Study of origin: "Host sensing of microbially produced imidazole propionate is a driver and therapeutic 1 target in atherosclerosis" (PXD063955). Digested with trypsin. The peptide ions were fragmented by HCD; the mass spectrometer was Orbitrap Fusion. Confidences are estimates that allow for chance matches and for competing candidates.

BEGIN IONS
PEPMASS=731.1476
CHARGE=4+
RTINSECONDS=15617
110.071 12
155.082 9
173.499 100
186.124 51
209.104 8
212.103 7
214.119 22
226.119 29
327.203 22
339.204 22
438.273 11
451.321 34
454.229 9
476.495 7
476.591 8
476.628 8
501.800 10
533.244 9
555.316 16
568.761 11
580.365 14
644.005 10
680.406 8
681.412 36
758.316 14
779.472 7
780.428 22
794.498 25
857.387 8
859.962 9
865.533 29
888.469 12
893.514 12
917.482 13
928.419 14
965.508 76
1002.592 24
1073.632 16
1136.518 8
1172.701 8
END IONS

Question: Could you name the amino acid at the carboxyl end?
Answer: Lysine (K).

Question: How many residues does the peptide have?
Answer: It has 26 residues.

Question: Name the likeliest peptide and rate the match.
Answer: NVLLDPQLVPGGGASEMAVAHALTEK[TMTpro]
Probability: 99%

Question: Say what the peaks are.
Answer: 965.508 y17++ | 186.124 a2 | 681.412 y3 | 451.321 y1 | 226.119 internal-PQ | 865.533 y5 | 794.498 y4 | 1002.592 y6 | 214.119 b2 | 327.203 b3 | 339.204 internal-PQL | 780.428 b7 | 555.316 b5 | 1073.632 y7 | 580.365 y2 | 893.514 b8 | 110.071 Imm-H | 888.469 y15++ | 438.273 internal-PQLV | 501.800 y6++ | 644.005 y17+++ | 155.082 internal-PG | 454.229 internal-LDPQ | 859.962 y14++ | 1172.701 y8 | 209.104 internal-AH | 212.103 internal-PGG

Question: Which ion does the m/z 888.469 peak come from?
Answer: m/z 888.469 is identified as y15++, representing the last 15 residues (GGASEMAVAHALTEK), charge 2+.

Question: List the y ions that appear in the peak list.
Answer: y1, y2, y3, y4, y5, y6, y7, y8, y14, y15 and y17.

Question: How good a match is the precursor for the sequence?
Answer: The theoretical m/z is 731.1486, which gives an error of -1.4 ppm.

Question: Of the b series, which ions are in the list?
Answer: b2, b3, b5, b7 and b8.